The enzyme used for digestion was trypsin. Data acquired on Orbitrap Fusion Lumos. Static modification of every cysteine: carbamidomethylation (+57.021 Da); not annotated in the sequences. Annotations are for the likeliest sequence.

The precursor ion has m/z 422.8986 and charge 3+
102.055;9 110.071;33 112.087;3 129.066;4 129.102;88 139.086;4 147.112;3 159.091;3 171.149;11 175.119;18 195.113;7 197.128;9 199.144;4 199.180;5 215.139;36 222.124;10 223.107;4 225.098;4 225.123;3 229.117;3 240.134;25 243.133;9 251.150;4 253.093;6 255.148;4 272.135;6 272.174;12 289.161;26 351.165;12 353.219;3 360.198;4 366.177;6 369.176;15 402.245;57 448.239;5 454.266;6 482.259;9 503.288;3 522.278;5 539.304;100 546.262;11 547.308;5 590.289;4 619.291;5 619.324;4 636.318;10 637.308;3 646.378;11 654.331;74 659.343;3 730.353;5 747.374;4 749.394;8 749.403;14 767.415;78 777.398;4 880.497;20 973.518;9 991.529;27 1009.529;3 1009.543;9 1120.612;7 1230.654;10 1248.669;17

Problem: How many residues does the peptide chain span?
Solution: 10 residues long.

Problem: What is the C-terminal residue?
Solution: It is arginine (R).

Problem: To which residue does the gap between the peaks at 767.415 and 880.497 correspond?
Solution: The observed gap, 113.082, agrees with the residue mass of leucine or isoleucine (L/I), 113.084.

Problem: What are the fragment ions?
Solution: 539.304 = y4 | 767.415 = y6 | 654.331 = y5 | 402.245 = y3 | 215.139 = int EI-CO | 110.071 = imm H | 991.529 = y8-H2O | 289.161 = y2 | 240.134 = b2-H2O | 880.497 = y7 | 175.119 = y1 | 369.176 = b3-H2O | 749.403 = y6-H2O | 636.318 = y5-H2O | 102.055 = a1 | 1009.543 = y8 | 243.133 = int EI | 482.259 = b4-H2O | 1120.612 = y9-NH3 | 366.177 = int LDH | 253.093 = int DH | 272.135 = y2-NH3 | 522.278 = y4-NH3 | 225.098 = int DH-CO | 251.150 = int HL | 225.123 = int EI-H2O | 229.117 = int LD | 637.308 = y5-NH3 | 112.087 = imm R-NH3

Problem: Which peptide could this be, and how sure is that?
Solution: EKEILDHLNR 99%

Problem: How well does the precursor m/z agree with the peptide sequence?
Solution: A theoretical m/z of 422.8982 puts the error at +0.9 ppm.

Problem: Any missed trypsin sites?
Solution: 1 missed, following K2.

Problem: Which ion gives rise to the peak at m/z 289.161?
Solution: The peak at m/z 289.161 comes from y2, that is, the last 2 residues (NR), charge 1+.